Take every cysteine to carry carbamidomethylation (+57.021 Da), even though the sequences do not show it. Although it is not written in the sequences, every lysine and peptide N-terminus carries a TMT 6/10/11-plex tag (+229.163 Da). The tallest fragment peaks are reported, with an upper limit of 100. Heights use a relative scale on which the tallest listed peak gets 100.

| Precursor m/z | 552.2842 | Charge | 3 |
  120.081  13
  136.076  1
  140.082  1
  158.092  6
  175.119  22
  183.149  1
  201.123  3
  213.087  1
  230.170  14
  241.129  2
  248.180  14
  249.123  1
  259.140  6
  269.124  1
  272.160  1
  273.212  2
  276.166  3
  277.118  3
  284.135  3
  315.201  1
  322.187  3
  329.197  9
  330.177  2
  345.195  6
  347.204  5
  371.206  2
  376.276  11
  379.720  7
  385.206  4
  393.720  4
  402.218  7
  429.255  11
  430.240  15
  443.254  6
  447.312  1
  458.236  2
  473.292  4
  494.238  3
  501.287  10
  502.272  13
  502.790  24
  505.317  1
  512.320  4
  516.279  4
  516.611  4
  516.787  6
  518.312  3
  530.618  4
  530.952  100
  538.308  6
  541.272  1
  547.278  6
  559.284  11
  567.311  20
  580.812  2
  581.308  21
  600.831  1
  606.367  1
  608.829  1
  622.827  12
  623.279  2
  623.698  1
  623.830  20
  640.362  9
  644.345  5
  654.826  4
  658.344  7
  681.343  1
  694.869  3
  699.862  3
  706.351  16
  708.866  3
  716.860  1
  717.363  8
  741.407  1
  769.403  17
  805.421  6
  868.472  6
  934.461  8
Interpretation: DGVREVFEM[Oxidation]ATR (0.99)
Elemental formula: C67[13C]4H116N19[15N]O23S; Error: -2.4 ppm; Bonds covered: 11 of 11; Precursor neutral mass: 1653.831 Da; Residues the ladder does not order: none
Assigned peaks: 120.081 [Imm-F]; 158.092 [y1-NH3]; 175.119 [y1]; 230.170 [intact tag]; 259.140 [y2-NH3]; 276.166 [y2]; 329.197 [b4++]; 330.177 [y3-NH3]; 345.195 [b1]; 347.204 [y3]; 385.206 [b5-NH3++]; 393.720 [b5++]; 402.218 [b2]; 430.240 [y4-CH4SO]; 443.254 [b6++]; 473.292 [a3]; 494.238 [y4]; 501.287 [b3]; 516.787 [b7++]; 530.952 [precursor-CH4SO+++]; 559.284 [y5-CH4SO]; 581.308 [b8++]; 623.279 [y5]; 640.362 [b4-NH3]; 654.826 [b9++]; 681.343 [b10-H2O++]; 706.351 [y6-CH4SO]; 769.403 [b5-NH3]; 805.421 [y7-CH4SO]; 868.472 [b6-NH3]; 934.461 [y8-CH4SO]

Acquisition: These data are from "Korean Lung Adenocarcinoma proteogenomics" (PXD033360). Organism of origin: Homo sapiens. Sample details: material: lung tissue; clinical group: never-smoker lung adenocarcinoma without EGFR or ALK alteration; extract: tryptic peptides, high-pH reversed-phase fraction, global proteome; fraction: 13. Proteolytic enzyme: trypsin. Note that the data were acquired on Q Exactive with HCD fragmentation.